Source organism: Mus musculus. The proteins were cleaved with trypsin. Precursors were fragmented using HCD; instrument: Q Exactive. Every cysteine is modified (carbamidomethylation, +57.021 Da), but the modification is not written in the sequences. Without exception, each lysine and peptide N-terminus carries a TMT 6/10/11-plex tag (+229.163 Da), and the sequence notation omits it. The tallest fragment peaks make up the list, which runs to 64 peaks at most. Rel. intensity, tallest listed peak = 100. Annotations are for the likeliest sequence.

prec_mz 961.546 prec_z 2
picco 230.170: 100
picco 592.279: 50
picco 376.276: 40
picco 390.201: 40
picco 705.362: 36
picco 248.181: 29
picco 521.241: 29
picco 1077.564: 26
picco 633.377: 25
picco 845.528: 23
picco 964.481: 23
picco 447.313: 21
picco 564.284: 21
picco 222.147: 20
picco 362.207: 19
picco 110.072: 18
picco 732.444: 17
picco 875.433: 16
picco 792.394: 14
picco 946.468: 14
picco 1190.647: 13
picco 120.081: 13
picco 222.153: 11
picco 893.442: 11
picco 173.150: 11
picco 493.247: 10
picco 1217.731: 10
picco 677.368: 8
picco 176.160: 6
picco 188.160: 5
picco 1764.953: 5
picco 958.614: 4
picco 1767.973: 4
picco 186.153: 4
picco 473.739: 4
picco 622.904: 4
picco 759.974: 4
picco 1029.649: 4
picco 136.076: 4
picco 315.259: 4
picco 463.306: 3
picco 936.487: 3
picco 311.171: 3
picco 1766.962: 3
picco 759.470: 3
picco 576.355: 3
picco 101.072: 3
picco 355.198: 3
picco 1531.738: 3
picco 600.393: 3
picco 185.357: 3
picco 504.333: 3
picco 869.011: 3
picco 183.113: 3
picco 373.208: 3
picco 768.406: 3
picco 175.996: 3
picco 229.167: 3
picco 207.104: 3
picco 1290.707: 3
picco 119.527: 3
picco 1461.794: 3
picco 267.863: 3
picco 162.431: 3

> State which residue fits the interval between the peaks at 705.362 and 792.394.
The step is 87.032; serine (S) has residue mass 87.032 and matches it.

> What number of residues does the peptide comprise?
14 residues long.

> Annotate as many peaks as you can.
230.170  tag ion
362.207  a1
373.208  ALST internal
376.276  y1
390.201  b1
447.313  y2
493.247  a2
521.241  b2
564.284  a3
576.355  y3
592.279  b3
633.377  y4
677.368  a4
705.362  b4
732.444  y5
792.394  b5
845.528  y6
875.433  b6-H2O
893.442  b6
936.487  a7
946.468  b7-H2O
958.614  y7
964.481  b7
1029.649  y8
1077.564  b8
1190.647  b9
1217.731  y10

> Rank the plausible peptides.
* CMALSTAILVGEAK (99%)

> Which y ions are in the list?
y1, y2, y3, y4, y5, y6, y7, y8 and y10.

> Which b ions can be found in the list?
b1, b2, b3, b4, b5, b6, b7, b8 and b9.

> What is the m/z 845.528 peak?
m/z 845.528 is y6: the last 6 residues (LVGEAK), charge 1+.

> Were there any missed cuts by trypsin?
Missed cleavages: none.